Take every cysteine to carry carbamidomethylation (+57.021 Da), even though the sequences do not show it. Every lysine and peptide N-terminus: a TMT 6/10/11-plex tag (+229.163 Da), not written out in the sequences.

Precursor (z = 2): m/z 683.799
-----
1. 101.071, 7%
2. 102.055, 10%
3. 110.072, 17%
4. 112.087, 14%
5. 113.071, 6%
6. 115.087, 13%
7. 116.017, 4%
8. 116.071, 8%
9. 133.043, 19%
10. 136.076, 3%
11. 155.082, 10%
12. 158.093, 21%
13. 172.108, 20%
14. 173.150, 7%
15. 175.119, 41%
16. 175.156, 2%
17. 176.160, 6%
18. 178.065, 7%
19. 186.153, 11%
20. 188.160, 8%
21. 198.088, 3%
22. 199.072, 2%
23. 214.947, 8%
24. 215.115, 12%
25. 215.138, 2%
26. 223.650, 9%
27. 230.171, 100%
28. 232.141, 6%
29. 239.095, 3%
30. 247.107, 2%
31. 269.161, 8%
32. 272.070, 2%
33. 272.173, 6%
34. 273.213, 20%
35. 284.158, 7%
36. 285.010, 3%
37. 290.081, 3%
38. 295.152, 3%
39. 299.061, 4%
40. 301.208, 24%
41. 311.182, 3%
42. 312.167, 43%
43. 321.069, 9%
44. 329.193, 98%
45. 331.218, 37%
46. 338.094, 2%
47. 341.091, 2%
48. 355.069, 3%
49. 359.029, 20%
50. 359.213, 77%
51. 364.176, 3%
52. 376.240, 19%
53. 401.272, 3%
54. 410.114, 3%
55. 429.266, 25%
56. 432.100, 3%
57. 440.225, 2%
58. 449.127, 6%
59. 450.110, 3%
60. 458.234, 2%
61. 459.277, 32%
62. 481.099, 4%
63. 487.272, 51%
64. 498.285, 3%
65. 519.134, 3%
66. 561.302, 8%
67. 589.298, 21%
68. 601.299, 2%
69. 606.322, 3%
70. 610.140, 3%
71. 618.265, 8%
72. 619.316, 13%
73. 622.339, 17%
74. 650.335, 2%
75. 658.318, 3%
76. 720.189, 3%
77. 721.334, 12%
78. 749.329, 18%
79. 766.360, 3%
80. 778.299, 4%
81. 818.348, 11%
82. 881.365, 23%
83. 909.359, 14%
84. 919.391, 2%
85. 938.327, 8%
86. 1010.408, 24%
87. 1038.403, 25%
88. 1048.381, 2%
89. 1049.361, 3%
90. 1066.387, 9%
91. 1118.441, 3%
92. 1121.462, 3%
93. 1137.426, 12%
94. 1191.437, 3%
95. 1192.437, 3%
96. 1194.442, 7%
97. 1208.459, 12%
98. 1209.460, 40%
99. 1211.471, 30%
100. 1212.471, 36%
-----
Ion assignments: 101.071: Imm-Q, 102.055: Imm-E, 112.087: Imm-R-NH3, 133.043: Imm-C(cam), 158.093: y1-NH3, 175.119: y1, 215.115: y2-NH3, 230.171: cleaved tag, 232.141: y2, 273.213: a1, 301.208: b1, 311.182: y3-H2O, 312.167: y3-NH3, 329.193: y3, 401.272: a2, 429.266: b2, 432.100: internal CCE-H2O, 440.225: y4-H2O, 449.127: internal QCC, 450.110: internal CCE, 458.234: y4, 481.099: internal CCC, 561.302: a3, 589.298: b3, 610.140: internal CCCE, 618.265: y5, 721.334: a4, 749.329: b4, 778.299: y6, 881.365: a5, 909.359: b5, 938.327: y7, 1010.408: a6, 1038.403: b6, 1048.381: y8-H2O, 1049.361: y8-NH3, 1066.387: y8
ID: AQCCCEPGR (0.99)
Chemical formula: C49[13C]4H88N17[15N]O18S3
Calculated monoisotopic mass: 1365.5791 Da
Bond coverage: 8 of 8
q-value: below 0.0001
From protein: Fibrillin-2 (Fbn2, Q61555)
Order not shown by the fragments: none

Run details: Sample: Mus musculus. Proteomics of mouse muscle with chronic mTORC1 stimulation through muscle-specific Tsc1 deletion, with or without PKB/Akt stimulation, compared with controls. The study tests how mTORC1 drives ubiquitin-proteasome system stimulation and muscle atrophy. Recorded for this sample: material: skeletal muscle. Digestion: trypsin. MS/MS acquired on Q Exactive HF.